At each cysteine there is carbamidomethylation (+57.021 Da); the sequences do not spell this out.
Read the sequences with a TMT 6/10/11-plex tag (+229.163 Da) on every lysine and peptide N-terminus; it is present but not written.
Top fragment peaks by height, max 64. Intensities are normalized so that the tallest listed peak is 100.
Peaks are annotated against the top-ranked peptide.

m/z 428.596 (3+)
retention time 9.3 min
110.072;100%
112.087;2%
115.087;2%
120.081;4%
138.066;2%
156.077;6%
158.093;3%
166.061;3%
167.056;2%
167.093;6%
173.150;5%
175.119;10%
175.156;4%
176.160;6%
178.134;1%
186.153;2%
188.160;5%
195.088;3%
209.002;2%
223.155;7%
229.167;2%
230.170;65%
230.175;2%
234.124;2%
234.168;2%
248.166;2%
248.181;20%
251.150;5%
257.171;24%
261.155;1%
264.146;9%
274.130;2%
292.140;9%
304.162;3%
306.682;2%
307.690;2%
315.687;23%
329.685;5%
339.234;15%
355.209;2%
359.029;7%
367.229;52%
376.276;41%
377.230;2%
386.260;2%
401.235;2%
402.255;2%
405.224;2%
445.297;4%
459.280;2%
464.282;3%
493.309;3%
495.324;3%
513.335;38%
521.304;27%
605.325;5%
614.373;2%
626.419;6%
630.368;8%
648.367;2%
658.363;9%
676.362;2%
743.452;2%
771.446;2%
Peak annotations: y1 at 376.276 | y2 at 513.335 | y2(2+) at 257.171 | y3 at 626.419 | y6(2+) at 459.280 | b1 at 367.229 | b2 at 464.282 | b3 at 521.304 | b3(2+) at 261.155 | b4 at 658.363 | b4(2+) at 329.685 | b5 at 771.446 | y2-H2O at 495.324 | a1 at 339.234 | a3 at 493.309 | a4 at 630.368 | a5 at 743.452 | int(GH-CO) at 167.093 | int(GH) at 195.088 | int(HI-CO) at 223.155 | int(HI) at 251.150 | int(PGH) at 292.140 | int(PGHI) at 405.224 | imm. H at 110.072 | cleaved tag at 230.170
Best candidate: HPGHIHK (confidence 0.90) / HPGHLHK (confidence 0.05)
I/L variants: identical fragment masses.
Modified residues: only the fixed ones
Chemical formula: C53[13C]8H96N16[15N]2O12
Calculated monoisotopic mass: 1282.7664 Da
Matched intensity: 73%
Bonds covered: 6 of 6
Precursor neutral mass: 1282.766 Da
Residues the ladder does not order: none

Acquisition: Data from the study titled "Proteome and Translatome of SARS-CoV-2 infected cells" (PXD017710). The material is from Homo sapiens. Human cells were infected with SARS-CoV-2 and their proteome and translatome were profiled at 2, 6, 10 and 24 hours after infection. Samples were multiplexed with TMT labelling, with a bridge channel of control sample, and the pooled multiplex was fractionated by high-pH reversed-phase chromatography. The sample: run type: fraction series; material: cells; fraction: 6. Enzyme used for proteolysis: trypsin. Tandem mass spectra were obtained on Q Exactive HF by means of HCD fragmentation.